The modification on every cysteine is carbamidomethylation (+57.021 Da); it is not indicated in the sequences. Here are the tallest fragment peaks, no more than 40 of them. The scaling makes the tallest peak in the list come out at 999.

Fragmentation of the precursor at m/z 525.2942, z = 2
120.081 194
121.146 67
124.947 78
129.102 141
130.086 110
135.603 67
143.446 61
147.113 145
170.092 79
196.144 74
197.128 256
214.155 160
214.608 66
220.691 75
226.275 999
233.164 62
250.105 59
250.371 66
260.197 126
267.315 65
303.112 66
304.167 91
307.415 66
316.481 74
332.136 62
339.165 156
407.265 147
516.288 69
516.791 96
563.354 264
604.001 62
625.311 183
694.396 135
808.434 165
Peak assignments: 147.113: y_1+, 260.197: y_2+, 407.265: y_3+, 563.354: y_5+, 694.396: y_6+, 808.434: y_7+, 129.102: y_1-H2O+, 130.086: y_1-NH3+, 339.165: b_3-NH3+, 625.311: b_6-H2O+, 214.155: a_2+, 516.288: prec-H2O++, 303.112: int. NMG, 304.167: int. GVF, 120.081: Imm-F
Interpretation: QLNMGVFLK 99%
Calculated mass: 1048.5739 Da
Mass error: -0.1 ppm
Share of listed intensity explained: 47%
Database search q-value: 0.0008
Species: Chlamydomonas reinhardtii

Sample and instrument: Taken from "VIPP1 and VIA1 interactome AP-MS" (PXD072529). The study's record names Synechocystis sp. PCC 6803 and Chlamydomonas reinhardtii. Digestion of the proteins employed trypsin. Fragmentation: HCD.